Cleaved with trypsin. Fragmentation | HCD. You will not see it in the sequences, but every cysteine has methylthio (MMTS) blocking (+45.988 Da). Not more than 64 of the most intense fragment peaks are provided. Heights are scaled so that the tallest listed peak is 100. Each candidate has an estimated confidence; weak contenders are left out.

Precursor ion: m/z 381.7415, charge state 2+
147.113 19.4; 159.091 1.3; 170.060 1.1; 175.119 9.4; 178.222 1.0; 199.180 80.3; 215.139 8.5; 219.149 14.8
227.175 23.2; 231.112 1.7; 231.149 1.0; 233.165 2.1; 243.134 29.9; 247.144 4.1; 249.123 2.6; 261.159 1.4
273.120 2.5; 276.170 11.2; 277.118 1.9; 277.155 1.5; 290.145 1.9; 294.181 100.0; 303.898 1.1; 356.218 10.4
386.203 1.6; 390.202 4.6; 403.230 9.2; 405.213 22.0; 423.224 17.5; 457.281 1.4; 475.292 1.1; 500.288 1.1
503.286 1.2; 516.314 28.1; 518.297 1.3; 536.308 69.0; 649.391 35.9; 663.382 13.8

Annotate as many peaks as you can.
423.224 [y4]; 536.308 [y5]; 649.391 [y6]; 227.175 [b2]; 405.213 [y4-H2O]; 518.297 [y5-H2O]; 199.180 [a2]; 233.165 [int LF-CO]; 261.159 [int LF]

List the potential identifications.
IILFGSL [probable, 90%]

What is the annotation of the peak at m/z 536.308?
mz=536.308; ion=y5; description=the last 5 residues (LFGSL), charge 1+

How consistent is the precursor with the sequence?
Taking 381.7416 as the calculated m/z, the error equals -0.4 ppm.